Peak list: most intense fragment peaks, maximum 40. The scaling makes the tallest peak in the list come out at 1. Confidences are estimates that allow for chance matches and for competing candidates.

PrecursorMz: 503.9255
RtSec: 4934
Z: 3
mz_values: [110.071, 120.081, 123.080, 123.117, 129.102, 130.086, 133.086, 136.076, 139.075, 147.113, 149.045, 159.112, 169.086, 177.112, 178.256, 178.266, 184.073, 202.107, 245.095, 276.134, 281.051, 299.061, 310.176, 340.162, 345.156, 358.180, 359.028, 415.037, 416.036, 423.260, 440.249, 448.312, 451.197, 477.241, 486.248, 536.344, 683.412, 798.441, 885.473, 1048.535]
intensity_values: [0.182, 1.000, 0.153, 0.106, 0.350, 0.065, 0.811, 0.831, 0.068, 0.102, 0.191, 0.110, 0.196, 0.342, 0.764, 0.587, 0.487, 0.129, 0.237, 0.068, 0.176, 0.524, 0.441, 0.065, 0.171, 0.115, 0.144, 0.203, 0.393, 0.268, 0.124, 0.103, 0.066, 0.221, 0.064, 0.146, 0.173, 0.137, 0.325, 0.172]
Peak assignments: 120.081 [imm. F] | 129.102 [y1-18] | 130.086 [y1-17] | 136.076 [imm. Y] | 147.113 [y1] | 276.134 [b3] | 310.176 [y2] | 345.156 [b4-18] | 423.260 [y3] | 536.344 [y4] | 683.412 [y5] | 798.441 [y6] | 885.473 [y7] | 1048.535 [y8]
First choice: GAFSVYSDFLLYK - 0.99
Mods: none | Chemical formula: C74H104N14O20 | Precursor mass error: -0.3 ppm | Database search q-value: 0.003 | Protein's organism: Homo sapiens | Measured neutral mass: 1508.755 Da

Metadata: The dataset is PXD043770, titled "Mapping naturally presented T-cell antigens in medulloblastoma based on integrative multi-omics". Species sampled: Homo sapiens. Experimental condition: material: brain tumor tissue; clinical group: medulloblastoma; extract: HLA class II immunoprecipitation (Tü39 and L243). Digestion protocol: none (no protease). Instrument: Orbitrap Fusion Lumos, HCD.